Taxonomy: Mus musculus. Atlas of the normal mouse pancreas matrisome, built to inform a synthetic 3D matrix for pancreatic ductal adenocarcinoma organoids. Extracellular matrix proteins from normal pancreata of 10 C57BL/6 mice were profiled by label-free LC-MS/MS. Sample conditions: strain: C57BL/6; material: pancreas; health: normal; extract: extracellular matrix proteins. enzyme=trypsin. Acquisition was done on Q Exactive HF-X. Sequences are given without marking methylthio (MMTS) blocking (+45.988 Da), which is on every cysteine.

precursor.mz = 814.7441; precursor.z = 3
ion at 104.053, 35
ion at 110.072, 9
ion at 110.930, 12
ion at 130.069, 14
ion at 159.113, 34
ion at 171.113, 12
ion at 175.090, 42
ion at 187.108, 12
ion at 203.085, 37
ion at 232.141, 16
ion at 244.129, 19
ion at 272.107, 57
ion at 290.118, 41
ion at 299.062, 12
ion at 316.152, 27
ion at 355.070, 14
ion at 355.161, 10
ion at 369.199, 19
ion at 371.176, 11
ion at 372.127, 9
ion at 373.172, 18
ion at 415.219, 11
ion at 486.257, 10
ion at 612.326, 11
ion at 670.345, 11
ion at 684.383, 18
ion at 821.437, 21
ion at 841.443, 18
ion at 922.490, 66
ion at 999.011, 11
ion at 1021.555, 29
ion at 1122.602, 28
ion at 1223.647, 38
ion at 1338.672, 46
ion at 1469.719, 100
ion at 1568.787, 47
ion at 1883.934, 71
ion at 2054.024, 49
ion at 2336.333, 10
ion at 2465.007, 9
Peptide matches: {"MASVGLSDIVMDTTVTHTTIHGR": 0.99}
Modified residues: none | Bond coverage: 17 of 22 | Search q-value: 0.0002 | Protein's organism: Mus musculus | Neutral mass: 2441.210 Da
Assignments:
- 104.05: imm M
- 110.07: imm H
- 159.11: internal-SV-CO
- 171.11: internal-GL
- 175.09: a2
- 187.11: internal-SV
- 203.09: b2
- 232.14: y2
- 244.13: internal-SVG
- 272.11: b3-H2O
- 290.12: b3
- 316.15: internal-LSD
- 369.20: y3
- 371.18: b4-H2O
- 373.17: internal-GLSD
- 415.22: internal-SDIV
- 612.33: y11++
- 684.38: y6
- 821.44: y7
- 841.44: y15++
- 922.49: y8
- 999.01: y18++
- 1021.56: y9
- 1122.60: y10
- 1223.65: y11
- 1338.67: y12
- 1469.72: y13
- 1568.79: y14
- 1883.93: y17
- 2054.02: y19